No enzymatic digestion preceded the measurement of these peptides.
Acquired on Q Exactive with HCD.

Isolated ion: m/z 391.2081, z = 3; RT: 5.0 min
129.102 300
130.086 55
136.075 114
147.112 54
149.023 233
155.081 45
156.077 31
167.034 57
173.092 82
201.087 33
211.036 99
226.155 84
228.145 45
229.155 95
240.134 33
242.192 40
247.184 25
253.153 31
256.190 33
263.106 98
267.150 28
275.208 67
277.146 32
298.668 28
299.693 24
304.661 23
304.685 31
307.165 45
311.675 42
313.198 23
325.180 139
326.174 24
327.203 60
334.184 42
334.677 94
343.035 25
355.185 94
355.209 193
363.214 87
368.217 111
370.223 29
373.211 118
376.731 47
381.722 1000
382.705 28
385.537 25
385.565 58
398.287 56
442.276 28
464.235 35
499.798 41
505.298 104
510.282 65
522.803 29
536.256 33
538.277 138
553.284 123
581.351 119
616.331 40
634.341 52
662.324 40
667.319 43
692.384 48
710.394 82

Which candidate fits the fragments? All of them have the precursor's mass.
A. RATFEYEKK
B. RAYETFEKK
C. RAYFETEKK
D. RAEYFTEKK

Choose C, RAYFETEKK. b and y ions that find a matching peak: 3 for A, 3 for B, 8 for C and 6 for D.

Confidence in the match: almost certain, 99%
Matched peaks: y1-H2O at 129.102; y1-NH3 at 130.086; immonium Y at 136.075; y1 at 147.112; b2 at 228.145; y4++ at 253.153; y2 at 275.208; a3 at 363.214; prec-NH3+++ at 385.537; y4 at 505.298; a4 at 510.282; b4 at 538.277; y5-H2O at 616.331; y5 at 634.341; b5 at 667.319